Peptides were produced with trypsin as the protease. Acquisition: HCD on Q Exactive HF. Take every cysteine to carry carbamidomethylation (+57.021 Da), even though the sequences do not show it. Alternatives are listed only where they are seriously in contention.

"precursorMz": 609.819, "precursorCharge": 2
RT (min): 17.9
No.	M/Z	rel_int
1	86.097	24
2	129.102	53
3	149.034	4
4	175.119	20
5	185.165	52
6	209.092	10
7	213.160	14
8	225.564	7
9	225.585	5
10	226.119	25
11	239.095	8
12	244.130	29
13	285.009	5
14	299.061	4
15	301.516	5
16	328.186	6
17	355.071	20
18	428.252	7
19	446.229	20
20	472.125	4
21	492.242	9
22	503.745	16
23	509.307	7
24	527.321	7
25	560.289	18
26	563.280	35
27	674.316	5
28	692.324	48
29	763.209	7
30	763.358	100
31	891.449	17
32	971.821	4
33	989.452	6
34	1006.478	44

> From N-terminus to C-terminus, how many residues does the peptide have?
A total of 11 residues.

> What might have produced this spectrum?
  VLDKAEATSER [99%]

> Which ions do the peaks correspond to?
| m/z | ion |
|---|---|
| 86.097 | imm. L/I |
| 175.119 | y1 |
| 185.165 | a2 |
| 213.160 | b2 |
| 244.130 | int. DK |
| 328.186 | b3 |
| 428.252 | int. LDKA |
| 446.229 | y8^2 |
| 492.242 | y4 |
| 503.745 | y9^2 |
| 509.307 | b5-18 |
| 527.321 | b5 |
| 560.289 | y10^2 |
| 563.280 | y5 |
| 674.316 | y6-18 |
| 692.324 | y6 |
| 763.358 | y7 |
| 891.449 | y8 |
| 989.452 | y9-17 |
| 1006.478 | y9 |

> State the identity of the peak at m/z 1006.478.
The annotation at m/z 1006.478 is y9, which stands for the last 9 residues (DKAEATSER), charge 1+.

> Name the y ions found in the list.
y1, y4, y5, y6, y7, y8, y9 and y10.

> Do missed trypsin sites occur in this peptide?
The chain stayed uncut after K4, which makes 1.